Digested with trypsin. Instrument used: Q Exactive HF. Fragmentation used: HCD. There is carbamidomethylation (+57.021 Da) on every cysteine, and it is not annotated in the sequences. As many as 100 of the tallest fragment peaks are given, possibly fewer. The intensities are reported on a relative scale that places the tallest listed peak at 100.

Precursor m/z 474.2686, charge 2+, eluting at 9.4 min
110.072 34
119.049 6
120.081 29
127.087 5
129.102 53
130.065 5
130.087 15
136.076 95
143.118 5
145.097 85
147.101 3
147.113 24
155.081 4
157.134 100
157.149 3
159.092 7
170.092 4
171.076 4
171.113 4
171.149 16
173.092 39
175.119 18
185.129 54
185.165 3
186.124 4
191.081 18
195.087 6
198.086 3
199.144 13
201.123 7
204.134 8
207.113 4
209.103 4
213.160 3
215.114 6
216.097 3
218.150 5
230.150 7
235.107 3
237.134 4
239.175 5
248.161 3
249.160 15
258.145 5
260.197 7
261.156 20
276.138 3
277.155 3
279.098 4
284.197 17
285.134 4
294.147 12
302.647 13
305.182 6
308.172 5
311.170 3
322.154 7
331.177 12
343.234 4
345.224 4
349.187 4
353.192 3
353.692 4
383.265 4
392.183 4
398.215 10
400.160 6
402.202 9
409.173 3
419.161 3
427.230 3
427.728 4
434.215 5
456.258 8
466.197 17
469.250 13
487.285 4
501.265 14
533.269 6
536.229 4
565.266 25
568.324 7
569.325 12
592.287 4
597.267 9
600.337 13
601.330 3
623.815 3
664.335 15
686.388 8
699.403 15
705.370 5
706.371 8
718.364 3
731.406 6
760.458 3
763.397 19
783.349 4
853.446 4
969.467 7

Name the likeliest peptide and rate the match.
AIVVVGDM(ox)K (confidence 0.99)

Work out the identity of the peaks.
y1-H2O (129.102); y1-NH3 (130.087); y1 (147.113); a2 (157.134); b2 (185.129); y2-CH4SO (230.150); y2-H2O (276.138); b3 (284.197); y2 (294.147); b4 (383.265); y4-CH4SO (402.202); y3 (409.173); internal VGDM(ox) (419.161); y4 (466.197); y5-CH4SO (501.265); y5 (565.266); y6-CH4SO (600.337); y6 (664.335); y7-CH4SO (699.403); y7 (763.397)

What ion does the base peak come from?
The ion observed at m/z 157.134 is a2. It represents the first 2 residues (AI), charge 1+, minus CO.